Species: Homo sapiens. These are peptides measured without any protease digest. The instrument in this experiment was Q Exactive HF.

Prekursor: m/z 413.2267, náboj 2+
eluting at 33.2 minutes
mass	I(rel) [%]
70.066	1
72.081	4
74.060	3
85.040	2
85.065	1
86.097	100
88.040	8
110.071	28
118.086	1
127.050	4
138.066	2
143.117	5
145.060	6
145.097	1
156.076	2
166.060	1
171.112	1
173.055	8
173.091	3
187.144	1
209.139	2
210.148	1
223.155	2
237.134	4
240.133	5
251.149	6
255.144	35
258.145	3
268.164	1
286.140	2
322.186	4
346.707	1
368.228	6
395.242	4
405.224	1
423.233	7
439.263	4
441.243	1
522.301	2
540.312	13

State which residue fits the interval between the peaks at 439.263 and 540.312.
The gap is 101.049, which matches threonine (T), residue mass 101.048.

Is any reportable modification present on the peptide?
None to report.

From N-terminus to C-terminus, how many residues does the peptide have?
It has 8 residues.

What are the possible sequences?
DGLTALHV - very high, 99%

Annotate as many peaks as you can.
{"imm(V)": 72.081, "imm(T)": 74.060, "imm(L/I)": 86.097, "a1": 88.040, "imm(H)": 110.071, "y1": 118.086, "GL-CO internal": 143.117, "a2": 145.060, "TA-CO internal": 145.097, "GL internal": 171.112, "b2": 173.055, "TA internal": 173.091, "LH-CO internal": 223.155, "y2-H2O": 237.134, "LH internal": 251.149, "y2": 255.144, "a3": 258.145, "b3": 286.140, "ALH internal": 322.186, "y7-H2O^2+": 346.707, "y3": 368.228, "TALH internal": 423.233, "y4": 439.263, "y5-H2O": 522.301, "y5": 540.312}

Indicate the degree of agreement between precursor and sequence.
By calculation the m/z is 413.2269, which means an error of -0.4 ppm.